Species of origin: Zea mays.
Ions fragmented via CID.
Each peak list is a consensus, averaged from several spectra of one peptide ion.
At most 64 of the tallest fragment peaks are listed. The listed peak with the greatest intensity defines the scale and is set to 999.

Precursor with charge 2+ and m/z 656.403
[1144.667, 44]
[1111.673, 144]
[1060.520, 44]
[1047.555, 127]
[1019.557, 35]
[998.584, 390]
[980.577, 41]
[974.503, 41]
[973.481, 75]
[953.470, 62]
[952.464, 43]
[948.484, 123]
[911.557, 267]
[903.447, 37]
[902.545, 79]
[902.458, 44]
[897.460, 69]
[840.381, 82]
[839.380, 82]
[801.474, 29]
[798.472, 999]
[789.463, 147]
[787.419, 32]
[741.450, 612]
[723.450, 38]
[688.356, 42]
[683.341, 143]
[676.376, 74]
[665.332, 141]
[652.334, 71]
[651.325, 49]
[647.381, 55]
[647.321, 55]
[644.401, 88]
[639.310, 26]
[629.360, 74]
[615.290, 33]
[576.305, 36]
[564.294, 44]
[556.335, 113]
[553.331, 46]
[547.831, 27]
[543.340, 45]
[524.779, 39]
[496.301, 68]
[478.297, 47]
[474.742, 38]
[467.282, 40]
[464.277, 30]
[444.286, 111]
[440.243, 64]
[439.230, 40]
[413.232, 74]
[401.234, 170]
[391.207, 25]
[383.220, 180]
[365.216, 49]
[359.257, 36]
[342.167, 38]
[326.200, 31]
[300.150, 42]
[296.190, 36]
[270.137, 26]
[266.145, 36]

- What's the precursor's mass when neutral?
  1310.791 Da, which is the difference m/z − 1.00728 multiplied by 2.

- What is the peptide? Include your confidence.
  SILSLGPSLGIVR (near certain, 99%)

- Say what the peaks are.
  444.286,y4
644.401,y6
741.450,y7
798.472,y8
911.557,y9
998.584,y10
1111.673,y11
556.335,y11(2+)
401.234,b4
723.450,y7-H2O
980.577,y10-H2O
547.831,y11-NH3(2+)
296.190,b3-H2O
383.220,b4-H2O
496.301,b5-H2O
553.331,b6-H2O
647.381,p-H2O(2+)

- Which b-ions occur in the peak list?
  b4.